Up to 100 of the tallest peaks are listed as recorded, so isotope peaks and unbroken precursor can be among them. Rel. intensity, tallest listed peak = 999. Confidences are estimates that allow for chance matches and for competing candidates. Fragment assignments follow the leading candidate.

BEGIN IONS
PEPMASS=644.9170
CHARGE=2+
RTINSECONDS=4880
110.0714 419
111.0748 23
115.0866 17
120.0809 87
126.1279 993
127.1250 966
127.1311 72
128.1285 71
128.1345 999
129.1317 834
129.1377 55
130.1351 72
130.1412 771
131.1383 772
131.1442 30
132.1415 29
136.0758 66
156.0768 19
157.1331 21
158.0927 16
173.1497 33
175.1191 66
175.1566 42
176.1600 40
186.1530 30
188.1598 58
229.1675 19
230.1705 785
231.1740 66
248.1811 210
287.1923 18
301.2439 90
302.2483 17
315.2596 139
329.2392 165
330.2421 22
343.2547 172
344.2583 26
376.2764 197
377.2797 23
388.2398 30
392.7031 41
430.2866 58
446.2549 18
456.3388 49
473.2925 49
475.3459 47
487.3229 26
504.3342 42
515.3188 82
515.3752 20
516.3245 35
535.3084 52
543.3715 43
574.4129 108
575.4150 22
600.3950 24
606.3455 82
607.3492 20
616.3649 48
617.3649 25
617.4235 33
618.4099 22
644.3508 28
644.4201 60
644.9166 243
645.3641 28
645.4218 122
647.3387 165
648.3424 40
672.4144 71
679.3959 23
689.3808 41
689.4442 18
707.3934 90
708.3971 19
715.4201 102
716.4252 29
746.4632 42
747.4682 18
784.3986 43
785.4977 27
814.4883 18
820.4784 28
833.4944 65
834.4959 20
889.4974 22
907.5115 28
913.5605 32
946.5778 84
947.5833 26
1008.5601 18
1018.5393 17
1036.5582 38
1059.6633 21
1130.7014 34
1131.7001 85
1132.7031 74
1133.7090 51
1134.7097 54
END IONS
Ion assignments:
- 376.2764: y1 +K[TMT6plex]
- 504.3342: y2 +Q
- 617.4235: y3 +L
- 746.4632: y4 +E
- 833.4944: y5 +S
- 946.5778: y6 +I
- 343.2547: b1 +[TMT6plex]-L
- 456.3388: b2 +I
- 543.3715: b3 +S
- 672.4144: b4 +E
- 785.4977: b5 +L
- 913.5605: b6 +Q
- 600.3950: y3-NH3
- 315.2596: a1
- 515.3752: a3
- 644.4201: a4
- 644.9166: parent++
- 230.1705: tag ion
- 126.1279: reporter ion
- 127.1250: reporter ion
- 127.1311: reporter ion
- 128.1285: reporter ion
- 128.1345: reporter ion
- 129.1317: reporter ion
- 129.1377: reporter ion
- 130.1351: reporter ion
- 130.1412: reporter ion
- 131.1383: reporter ion
- 131.1442: reporter ion
- 132.1415: reporter ion iso1
- 231.1740: tag ion iso1
- 344.2583: b1 iso1
- 377.2797: y1 iso1
- 645.4218: parent++ iso1
- 747.4682: y4 iso1
- 834.4959: y5 iso1
- 947.5833: y6 iso1
Candidates:
#1 [TMT6plex]-LISELQK[TMT6plex]: probable, 95%
Chemical formula: C53[13C]8H107N11[15N]2O16; Error: +2.1 ppm; Explained intensity: 71%; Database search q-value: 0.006; Source protein: Telomere-associated protein RIF1 (RIF1, Q5UIP0); Stretches of unproven order: none

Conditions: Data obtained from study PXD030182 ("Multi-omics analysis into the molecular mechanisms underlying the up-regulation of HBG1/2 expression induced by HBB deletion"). The sample under study is from Homo sapiens. The sample: strain: HUDEP2; material: cells; mixed conditions: wild type and HBB knockout. Enzyme: trypsin. Fragment spectra were generated by HCD and measured on LTQ Orbitrap.